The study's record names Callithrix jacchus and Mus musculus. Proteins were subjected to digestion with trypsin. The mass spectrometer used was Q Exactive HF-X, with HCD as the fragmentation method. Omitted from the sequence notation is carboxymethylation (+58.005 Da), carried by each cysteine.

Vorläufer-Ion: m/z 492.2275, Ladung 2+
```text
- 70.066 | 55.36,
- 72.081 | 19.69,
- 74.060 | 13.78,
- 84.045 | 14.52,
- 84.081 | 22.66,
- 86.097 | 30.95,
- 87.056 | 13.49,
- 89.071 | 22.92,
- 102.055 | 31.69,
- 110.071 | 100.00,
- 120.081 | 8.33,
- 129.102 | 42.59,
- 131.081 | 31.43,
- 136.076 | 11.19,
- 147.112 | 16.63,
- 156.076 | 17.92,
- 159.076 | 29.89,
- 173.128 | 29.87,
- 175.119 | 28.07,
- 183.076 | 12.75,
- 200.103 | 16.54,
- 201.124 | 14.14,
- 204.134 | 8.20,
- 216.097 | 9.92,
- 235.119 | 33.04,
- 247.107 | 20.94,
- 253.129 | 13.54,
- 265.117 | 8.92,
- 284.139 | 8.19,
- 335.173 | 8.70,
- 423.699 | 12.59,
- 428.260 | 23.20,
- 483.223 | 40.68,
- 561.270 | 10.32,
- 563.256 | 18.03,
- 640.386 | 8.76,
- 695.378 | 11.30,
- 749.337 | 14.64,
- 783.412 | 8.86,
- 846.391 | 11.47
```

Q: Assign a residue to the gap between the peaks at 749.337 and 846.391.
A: The spacing of 97.054 matches proline (P), whose residue mass is 97.053.

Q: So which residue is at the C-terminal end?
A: Arginine, written R.

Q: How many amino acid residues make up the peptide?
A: The peptide is 7 residues long.

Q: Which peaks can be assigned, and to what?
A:
110.071	Imm-H
70.066	Imm-P
483.223	precursor-H2O^2+
235.119	b2
175.119	y1
72.081	Imm-V
563.256	y4
749.337	y5
84.045	Imm-Q-NH3
423.699	y6^2+
846.391	y6

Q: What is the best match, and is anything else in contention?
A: HPWVCQR, 98%

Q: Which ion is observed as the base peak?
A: The peak at m/z 110.071 is Imm-H: the immonium ion of histidine.